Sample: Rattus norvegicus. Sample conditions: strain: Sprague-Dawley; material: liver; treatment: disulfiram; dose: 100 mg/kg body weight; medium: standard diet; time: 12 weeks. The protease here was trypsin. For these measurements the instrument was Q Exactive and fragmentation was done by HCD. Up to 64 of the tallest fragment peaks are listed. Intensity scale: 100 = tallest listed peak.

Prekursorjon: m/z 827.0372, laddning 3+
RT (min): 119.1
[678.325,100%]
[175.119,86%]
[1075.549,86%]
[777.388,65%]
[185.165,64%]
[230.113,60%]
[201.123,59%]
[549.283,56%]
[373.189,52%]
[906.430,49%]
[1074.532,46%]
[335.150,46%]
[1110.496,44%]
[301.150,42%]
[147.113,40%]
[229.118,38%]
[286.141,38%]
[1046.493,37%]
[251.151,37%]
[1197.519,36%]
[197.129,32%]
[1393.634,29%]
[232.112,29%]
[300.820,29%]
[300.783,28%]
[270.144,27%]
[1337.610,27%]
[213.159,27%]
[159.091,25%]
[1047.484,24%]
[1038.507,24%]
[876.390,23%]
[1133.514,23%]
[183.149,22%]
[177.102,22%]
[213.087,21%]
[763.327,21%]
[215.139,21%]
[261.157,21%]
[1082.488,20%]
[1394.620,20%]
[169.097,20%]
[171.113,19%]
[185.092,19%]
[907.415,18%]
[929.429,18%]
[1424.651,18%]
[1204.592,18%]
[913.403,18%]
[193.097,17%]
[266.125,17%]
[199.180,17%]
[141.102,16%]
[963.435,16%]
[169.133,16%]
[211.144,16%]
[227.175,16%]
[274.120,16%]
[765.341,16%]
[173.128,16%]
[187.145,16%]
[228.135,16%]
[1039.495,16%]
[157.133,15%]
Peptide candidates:
1) VIC[+57.0215]VEGDSAFGFSGM[+15.9949]EVETIC[+57.0215]R (90%)
Modified residues: carbamidomethylation on C3, oxidation on M15 and carbamidomethylation on C21 | Elemental formula: C104H163N27O37S3 | Precursor error: +1.3 ppm | Matched intensity: 37% | Bond coverage: 10 of 21 | Observed mass: 2478.090 Da
Fragment ions: 175.119: y1; 185.165: a2; 213.159: b2; 286.141: int. VEG; 335.150: y2; 373.189: b3; 549.283: y4; 678.325: y5; 777.388: y6; 906.430: y7; 913.403: b9-H2O; 1046.493: y9-CH4SO; 1110.496: y9; 1197.519: y10; 1337.610: y12-CH4SO